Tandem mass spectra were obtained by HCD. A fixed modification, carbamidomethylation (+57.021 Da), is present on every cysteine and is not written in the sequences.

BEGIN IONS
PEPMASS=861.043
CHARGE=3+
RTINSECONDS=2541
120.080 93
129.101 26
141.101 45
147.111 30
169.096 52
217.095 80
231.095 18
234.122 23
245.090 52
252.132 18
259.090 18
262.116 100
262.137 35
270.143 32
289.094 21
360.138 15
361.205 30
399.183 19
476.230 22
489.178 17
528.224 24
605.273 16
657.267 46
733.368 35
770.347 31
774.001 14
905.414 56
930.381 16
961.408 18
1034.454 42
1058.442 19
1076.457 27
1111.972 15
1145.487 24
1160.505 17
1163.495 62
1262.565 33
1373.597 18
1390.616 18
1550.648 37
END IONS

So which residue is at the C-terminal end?
The residue is lysine (K).

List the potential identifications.
* FNPATEEELCQVEEGDKEDVDK (0.99)

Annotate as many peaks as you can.
120.08 is imm F, 129.10 is y1-H2O, 141.10 is int(PA-CO), 147.11 is y1, 169.10 is int(PA), 231.10 is int(TE), 234.12 is a2, 245.09 is b2-NH3, 252.13 is int(PAT-H2O), 259.09 is int(EE), 262.12 is b2, 262.14 is y2, 270.14 is int(PAT), 289.09 is int(CQ), 360.14 is int(TEE), 361.21 is y3, 399.18 is int(PATE), 476.23 is y4, 489.18 is int(TEEE), 528.22 is int(PATEE), 605.27 is y5, 657.27 is int(PATEEE), 733.37 is y6, 774.00 is y20 3+, 905.41 is y8, 961.41 is y16 2+, 1034.45 is y9, 1076.46 is y18 2+, 1111.97 is y19 2+, 1145.49 is y10-H2O, 1163.50 is y10, 1262.57 is y11, 1373.60 is y12-NH3, 1390.62 is y12, 1550.65 is y13